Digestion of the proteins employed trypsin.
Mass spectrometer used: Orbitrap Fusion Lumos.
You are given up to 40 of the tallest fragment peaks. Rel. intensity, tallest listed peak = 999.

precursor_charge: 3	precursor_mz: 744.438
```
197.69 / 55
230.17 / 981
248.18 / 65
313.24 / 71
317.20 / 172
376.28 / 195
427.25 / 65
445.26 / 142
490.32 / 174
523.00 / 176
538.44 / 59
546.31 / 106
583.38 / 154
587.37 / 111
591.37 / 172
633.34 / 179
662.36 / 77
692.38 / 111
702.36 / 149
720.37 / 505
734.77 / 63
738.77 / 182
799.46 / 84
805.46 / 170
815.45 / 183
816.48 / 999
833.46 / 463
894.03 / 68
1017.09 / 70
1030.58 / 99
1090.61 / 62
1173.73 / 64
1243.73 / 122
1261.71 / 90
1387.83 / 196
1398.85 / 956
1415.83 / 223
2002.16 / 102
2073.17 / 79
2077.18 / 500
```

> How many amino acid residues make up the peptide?
Number of residues: 14.

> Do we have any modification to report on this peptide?
Affirmative: a TMT 6/10/11-plex tag on the N-terminus, a TMT 6/10/11-plex tag on K9 and a TMT 6/10/11-plex tag on K14.

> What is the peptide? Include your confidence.
1. (tmt)-SQTSSIPQK(tmt)PQTNK(tmt) - 0.99

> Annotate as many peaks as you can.
whole tag (230.17); b1+ (317.20); y1+ (376.28); b2-H2O+ (427.25); b2+ (445.26); y2+ (490.32); b3+ (546.31); internal-PQK(tmt) (583.38); y6++ (587.37); y3+ (591.37); b4+ (633.34); a5+ (692.38); b5-H2O+ (702.36); b5+ (720.37); prec-NH3+++ (738.77); y5-NH3+ (799.46); a6+ (805.46); b6-H2O+ (815.45); y5+ (816.48); b6+ (833.46); y12++ (894.03); a9+ (1387.83); y8+ (1398.85); b9+ (1415.83)

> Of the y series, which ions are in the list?
y1, y2, y3, y5, y6, y8 and y12.